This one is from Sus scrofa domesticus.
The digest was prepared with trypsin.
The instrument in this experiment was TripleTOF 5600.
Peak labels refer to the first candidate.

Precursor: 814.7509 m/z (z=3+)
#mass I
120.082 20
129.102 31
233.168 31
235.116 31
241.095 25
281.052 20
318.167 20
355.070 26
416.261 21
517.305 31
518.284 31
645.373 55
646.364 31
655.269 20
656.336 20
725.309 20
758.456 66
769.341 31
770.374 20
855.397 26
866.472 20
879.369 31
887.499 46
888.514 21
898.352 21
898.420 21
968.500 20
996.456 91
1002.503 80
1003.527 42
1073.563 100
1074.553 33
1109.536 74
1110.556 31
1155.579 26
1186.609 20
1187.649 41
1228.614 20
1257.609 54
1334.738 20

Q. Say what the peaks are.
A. 120.082: imm(F), 416.261: y4, 517.305: y5, 645.373: y6, 758.456: y7, 769.341: b6, 879.369: b7-H2O, 887.499: y8, 996.456: b8, 1002.503: y9, 1073.563: y10, 1109.536: b9

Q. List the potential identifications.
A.
#1 ELC[Carbamidomethyl]TQHQVLFIADEIQTGLAR (0.99)

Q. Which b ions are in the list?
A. b6, b8 and b9.

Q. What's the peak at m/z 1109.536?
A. The ion b9 accounts for m/z 1109.536: the first 9 residues (ELCTQHQVL), charge 1+.